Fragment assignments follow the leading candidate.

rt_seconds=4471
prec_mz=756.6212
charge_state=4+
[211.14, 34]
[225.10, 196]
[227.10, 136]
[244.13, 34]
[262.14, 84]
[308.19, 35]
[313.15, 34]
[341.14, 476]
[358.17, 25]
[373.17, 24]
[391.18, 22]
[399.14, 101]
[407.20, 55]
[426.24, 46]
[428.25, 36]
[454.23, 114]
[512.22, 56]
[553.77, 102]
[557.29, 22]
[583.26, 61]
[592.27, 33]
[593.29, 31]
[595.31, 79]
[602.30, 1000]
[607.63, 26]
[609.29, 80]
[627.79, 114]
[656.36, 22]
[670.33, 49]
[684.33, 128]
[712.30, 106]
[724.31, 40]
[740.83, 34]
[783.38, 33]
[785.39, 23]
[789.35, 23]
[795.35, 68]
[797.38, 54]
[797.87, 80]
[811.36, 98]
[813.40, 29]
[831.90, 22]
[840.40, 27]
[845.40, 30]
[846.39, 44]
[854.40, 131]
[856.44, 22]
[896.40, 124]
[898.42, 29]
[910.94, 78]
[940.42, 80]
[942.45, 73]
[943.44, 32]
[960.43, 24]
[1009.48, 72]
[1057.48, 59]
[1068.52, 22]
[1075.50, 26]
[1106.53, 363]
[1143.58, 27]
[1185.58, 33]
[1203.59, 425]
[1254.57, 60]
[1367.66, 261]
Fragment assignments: y2 +DK 262.14, y3 +E 391.18, y5 +FA 609.29, y6 +D 724.31, y7 +A 795.35, y8 +T 896.40, y9 +L 1009.48, y10 +P 1106.53, y10++ 553.77, y11 +P 1203.59, y11++ 602.30, b2 +SH 225.10, b3 +C(pam) 399.14, b4 +I 512.22, b5 +A 583.26, b8 +EVE 940.42, b9 +K 1068.52, b10++ +D 592.27, b11 +A 1254.57, b11++ 627.79, b12 +I 1367.66, b12++ 684.33, b14++ +PE 797.38, b15++ +N 854.40, b16++ +L 910.94, b16+++ 607.63, y2-H2O 244.13, y3-H2O 373.17, y11-H2O 1185.58, y11-H2O++ 593.29, b15-H2O++ 845.40, int(IP) 211.14, int(PE) 227.10, int(LPP) 308.19, int(PEN) 341.14, int(KDAI) 428.25, int(IPEN) 454.23, int(PPLTAD) 595.31, b14++ M+1 797.87
Candidates:
#1 SHC(pam)IAEVEKDAIPENLPPLTADFAEDK (very strong, 99%)
Theoretical neutral mass: 3022.4594 Da
Explained intensity: 83%
Bond coverage: 20 of 26
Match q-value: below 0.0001
Source protein: Albumin (ALB, P02769)
Location: 310-336
Organism: Bos taurus

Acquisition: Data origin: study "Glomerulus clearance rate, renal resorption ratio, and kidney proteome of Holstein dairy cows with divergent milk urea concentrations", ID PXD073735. Sample from Bos taurus. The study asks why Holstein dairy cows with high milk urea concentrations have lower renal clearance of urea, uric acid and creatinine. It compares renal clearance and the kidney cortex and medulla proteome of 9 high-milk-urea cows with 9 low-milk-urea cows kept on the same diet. The sample: strain: German Holstein; material: kidney cortex and medulla; medium: total mixed ration, 15% crude protein. Digestion protease: trypsin. The instrument used was Q Exactive HF.